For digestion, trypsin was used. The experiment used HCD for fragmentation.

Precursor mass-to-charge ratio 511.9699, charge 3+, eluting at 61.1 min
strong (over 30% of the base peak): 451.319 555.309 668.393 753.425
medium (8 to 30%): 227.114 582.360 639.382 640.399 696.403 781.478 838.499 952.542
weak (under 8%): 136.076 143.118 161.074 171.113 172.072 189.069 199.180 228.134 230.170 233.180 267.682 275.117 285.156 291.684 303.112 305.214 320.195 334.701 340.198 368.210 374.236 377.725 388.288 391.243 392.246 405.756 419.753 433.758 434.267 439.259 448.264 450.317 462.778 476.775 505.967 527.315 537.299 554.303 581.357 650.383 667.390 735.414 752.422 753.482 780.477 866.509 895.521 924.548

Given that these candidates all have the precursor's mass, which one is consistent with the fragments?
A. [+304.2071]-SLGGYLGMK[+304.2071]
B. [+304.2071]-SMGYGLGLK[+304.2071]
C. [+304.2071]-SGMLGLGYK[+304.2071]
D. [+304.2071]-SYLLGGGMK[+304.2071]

Select D ([+304.2071]-SYLLGGGMK[+304.2071]). b and y ion matches: 8 for A, 2 for B, 2 for C and 16 for D.

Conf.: near certain
Ions assigned:
mz,ion
451.319,y1
582.360,y2
291.684,y2^2+
639.382,y3
320.195,y3^2+
696.403,y4
753.425,y5
866.509,y6
433.758,y6^2+
392.246,b1
555.309,b2
668.393,b3
781.478,b4
838.499,b5
895.521,b6
952.542,b7
537.299,b2-18
650.383,b3-18
527.315,a2
640.399,a3
753.482,a4
924.548,a7
505.967,prec-18^3+
143.118,internal-LG-28
161.074,internal-GM-28
171.113,internal-LG
172.072,internal-GGG
189.069,internal-GM
228.134,internal-LGG
285.156,internal-LGGG
303.112,internal-GGGM
136.076,imm. Y
305.214,cleaved tag